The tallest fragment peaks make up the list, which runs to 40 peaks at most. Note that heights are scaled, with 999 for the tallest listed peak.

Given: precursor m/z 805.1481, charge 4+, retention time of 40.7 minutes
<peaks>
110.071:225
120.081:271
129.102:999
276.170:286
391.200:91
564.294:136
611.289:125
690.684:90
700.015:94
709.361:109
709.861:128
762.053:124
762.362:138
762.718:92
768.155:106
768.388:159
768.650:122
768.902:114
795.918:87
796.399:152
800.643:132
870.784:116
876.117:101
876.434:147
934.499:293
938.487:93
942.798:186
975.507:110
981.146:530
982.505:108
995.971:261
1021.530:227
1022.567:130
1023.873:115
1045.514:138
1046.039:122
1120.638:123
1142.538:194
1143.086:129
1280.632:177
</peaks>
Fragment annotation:
immonium H: 110.071
immonium F: 120.081
b2: 276.170
b3: 391.200
b10 2+: 564.294
y5: 611.289
y12 2+: 709.361
y12 2+ isotope: 709.861
prec-NH3 4+: 800.643
y8: 934.499
y26 3+: 942.798
y27 3+: 981.146
y18 2+: 995.971
y9: 1021.530
y19 2+: 1045.514
y21 2+: 1142.538
y11: 1280.632
Possible sequences:
- FKDSIQTLGHVDSSGQVHC[+57.0215]VSPLLYESGR picked at isotope +1, probability 90%
Chemical formula: C139H218N40O46S | Calculated mass: 3215.5670 Da | Backbone bonds with an ion: 10 of 28 | Protein match: Sushi domain-containing protein 2 (SUSD2, Q9UGT4) | Precursor neutral mass: 3216.563 Da (M+1 peak)

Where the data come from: The sample material stems from Homo sapiens. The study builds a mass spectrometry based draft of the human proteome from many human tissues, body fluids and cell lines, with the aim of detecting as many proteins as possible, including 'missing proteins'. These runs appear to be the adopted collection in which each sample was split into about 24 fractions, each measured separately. The protease here was trypsin. Fragmentation: HCD.